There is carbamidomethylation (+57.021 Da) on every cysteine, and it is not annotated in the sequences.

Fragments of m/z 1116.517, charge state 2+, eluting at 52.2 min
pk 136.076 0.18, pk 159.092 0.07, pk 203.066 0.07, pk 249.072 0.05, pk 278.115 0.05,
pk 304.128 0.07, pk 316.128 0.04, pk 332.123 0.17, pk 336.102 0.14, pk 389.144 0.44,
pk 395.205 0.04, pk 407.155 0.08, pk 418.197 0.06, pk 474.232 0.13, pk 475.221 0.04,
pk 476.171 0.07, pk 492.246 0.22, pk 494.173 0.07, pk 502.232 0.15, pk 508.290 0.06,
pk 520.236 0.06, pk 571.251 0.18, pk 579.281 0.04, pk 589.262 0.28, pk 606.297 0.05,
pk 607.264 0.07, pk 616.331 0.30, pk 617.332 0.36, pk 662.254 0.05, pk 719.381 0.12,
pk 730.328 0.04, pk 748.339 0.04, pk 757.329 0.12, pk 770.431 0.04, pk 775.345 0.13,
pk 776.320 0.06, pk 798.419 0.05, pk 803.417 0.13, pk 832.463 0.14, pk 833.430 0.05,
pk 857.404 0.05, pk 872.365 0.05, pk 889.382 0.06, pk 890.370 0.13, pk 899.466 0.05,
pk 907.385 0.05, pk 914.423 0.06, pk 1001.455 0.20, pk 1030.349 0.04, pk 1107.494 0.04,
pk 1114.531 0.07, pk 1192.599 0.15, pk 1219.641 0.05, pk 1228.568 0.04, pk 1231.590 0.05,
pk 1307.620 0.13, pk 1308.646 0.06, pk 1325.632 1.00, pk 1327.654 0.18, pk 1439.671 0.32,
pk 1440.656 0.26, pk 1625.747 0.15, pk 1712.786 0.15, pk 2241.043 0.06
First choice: EGYGLSWNPNLSGHLLSASDD
Assignment confidence: 99%
Theoretical neutral mass: 2231.0131 Da
Cleavages seen: 14 of 20
Species: Homo sapiens
Explained peaks: 1325.63 y13, 389.14 b4-H2O, 1439.67 y14, 589.26 b6-H2O, 492.25 a5, 1001.46 y10, 136.08 Y immonium, 332.12 b3-H2O, 1712.79 y16, 1625.75 b15, 502.23 b5-H2O, 336.10 y3, 775.35 b7-H2O, 1307.62 y13-H2O, 890.37 b8-NH3, 407.16 b4, 494.17 y5, 203.07 int SD, 607.26 b6, 159.09 W immonium, 1114.53 y11, 476.17 y5-H2O, 914.42 y9, 889.38 b8-H2O, 520.24 b5, 857.40 y8, 606.30 int PNLSGH, 907.39 b8, 1231.59 b11, 278.12 int GYG, 249.07 y2, 1228.57 y12, 395.21 int LSGH, 1107.49 precursor-H2O 2+, 748.34 b14-NH3 2+

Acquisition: The sample material stems from Homo sapiens. Fragmented using HCD.